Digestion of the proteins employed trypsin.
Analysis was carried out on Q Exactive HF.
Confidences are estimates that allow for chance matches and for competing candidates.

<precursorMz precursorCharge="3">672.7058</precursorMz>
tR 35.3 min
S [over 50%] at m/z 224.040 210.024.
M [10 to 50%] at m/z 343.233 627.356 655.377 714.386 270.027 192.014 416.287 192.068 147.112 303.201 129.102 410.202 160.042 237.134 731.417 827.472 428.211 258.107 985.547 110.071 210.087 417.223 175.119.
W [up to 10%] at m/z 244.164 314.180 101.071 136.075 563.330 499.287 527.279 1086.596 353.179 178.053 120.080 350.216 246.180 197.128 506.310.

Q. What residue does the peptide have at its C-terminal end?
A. R, that is, arginine.

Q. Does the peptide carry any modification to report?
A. No reportable modification.

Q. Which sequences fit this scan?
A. {"VHIGVGPAAQTGTLSPLGQGR": "firm, 99%"}

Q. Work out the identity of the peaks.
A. 101.071 [imm. Q], 110.071 [imm. H], 175.119 [y1], 237.134 [b2], 314.180 [y6 2+], 350.216 [b3], 417.223 [y4], 506.310 [b5], 563.330 [b6], 627.356 [y6], 714.386 [y7], 731.417 [b8], 827.472 [y8], 985.547 [y10], 1086.596 [y11]

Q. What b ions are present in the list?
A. b2, b3, b5, b6 and b8.

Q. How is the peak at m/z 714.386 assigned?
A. m/z: 714.386 | Ion: y7 | Description: the last 7 residues (SPLGQGR), charge 1+

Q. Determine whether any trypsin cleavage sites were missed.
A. Missed cleavages: none.

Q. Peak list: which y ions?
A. y1, y4, y6, y7, y8, y10 and y11.